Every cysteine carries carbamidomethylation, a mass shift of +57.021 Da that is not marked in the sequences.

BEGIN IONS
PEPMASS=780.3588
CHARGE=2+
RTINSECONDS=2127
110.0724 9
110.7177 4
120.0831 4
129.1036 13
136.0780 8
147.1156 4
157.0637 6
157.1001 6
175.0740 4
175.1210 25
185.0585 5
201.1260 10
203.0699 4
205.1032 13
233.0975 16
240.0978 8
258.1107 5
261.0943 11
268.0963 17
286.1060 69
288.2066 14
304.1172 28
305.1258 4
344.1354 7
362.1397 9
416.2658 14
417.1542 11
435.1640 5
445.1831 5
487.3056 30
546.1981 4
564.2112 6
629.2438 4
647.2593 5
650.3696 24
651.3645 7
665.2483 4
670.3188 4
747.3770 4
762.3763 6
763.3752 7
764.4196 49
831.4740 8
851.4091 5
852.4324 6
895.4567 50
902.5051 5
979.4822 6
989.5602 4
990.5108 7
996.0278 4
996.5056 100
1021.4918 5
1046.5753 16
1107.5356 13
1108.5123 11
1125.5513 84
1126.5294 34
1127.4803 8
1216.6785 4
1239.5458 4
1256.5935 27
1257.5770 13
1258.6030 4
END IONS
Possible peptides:
* DSTMETMNYAQIR, 0.99
Mods: none
Chemical formula: C63H102N18O24S2
Mass error: +17.6 ppm
Intensity explained: 68%
Backbone bonds with an ion: 11 of 12
From protein: ATP-citrate synthase (ACLY, P53396)
Location: 580-592
Observed mass: 1558.703 Da
Peptide ends: one end was not made by the enzyme
Residues whose order the peaks leave open: D1-S2
Ion assignments: imm(Y) at 136.0780, a2 at 175.0740, y1 at 175.1210, b2-H2O at 185.0585, b2 at 203.0699, int TM-CO at 205.1032, int TM at 233.0975, int ME at 261.0943, b3-H2O at 286.1060, y2 at 288.2066, b3 at 304.1172, int TME at 362.1397, y3 at 416.2658, b4 at 435.1640, y4 at 487.3056, b5-H2O at 546.1981, y5 at 650.3696, b6 at 665.2483, y11-H2O(2+) at 670.3188, y6 at 764.4196, y7 at 895.4567, y8-NH3 at 979.4822, y8 at 996.5056, y9-H2O at 1107.5356, y9 at 1125.5513, y10 at 1256.5935

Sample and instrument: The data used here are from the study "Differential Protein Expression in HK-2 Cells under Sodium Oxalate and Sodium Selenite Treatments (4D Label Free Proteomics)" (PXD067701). Sample species: Homo sapiens. Sample conditions: strain: HK-2; material: cells. The proteins had been digested by trypsin. Acquisition details: instrument Q Exactive, fragmentation HCD.